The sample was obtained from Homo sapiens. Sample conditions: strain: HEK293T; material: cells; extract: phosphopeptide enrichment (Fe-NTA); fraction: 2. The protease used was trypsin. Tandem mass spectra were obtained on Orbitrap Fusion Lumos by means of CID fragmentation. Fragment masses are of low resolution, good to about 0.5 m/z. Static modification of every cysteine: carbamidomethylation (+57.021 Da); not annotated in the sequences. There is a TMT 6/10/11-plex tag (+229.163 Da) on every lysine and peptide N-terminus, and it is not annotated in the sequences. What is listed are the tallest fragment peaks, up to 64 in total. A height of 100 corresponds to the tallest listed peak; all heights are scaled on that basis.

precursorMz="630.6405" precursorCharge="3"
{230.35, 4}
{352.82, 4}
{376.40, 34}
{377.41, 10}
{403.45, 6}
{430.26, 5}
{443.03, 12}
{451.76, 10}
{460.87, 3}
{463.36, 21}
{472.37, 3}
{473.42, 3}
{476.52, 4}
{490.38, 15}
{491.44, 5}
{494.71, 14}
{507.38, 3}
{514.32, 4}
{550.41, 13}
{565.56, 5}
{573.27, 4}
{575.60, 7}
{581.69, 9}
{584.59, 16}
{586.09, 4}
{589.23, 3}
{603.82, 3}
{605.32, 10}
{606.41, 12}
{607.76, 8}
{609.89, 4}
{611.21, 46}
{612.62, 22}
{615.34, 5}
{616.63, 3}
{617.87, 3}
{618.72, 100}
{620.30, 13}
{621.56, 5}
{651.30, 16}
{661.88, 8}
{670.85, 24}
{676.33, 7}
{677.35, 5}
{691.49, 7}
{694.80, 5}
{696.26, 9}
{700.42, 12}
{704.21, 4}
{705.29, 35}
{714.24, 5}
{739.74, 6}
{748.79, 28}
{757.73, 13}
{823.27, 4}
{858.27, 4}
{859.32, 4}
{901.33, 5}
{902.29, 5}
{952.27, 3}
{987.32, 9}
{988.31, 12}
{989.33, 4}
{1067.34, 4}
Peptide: SS[Phospho]PELEDTATSSK [0.50]; SSPELEDT[Phospho]ATSSK [0.35]; S[Phospho]SPELEDTATSSK [0.10]
The peaks do not settle the modification site.
Source protein: Proliferation marker protein Ki-67 (MKI67, P46013); Residues: 2827-2839
Peak identities (best match): y1 at 376.40, y1 isotope at 377.41, y2 at 463.36, y3 at 550.41, b9-H2O++ at 611.21, b9++ at 620.30, y4 at 651.30, b10-H2O++ at 661.88, b10++ at 670.85, b11-H2O++ at 705.29, b12-H2O++ at 748.79, b12++ at 757.73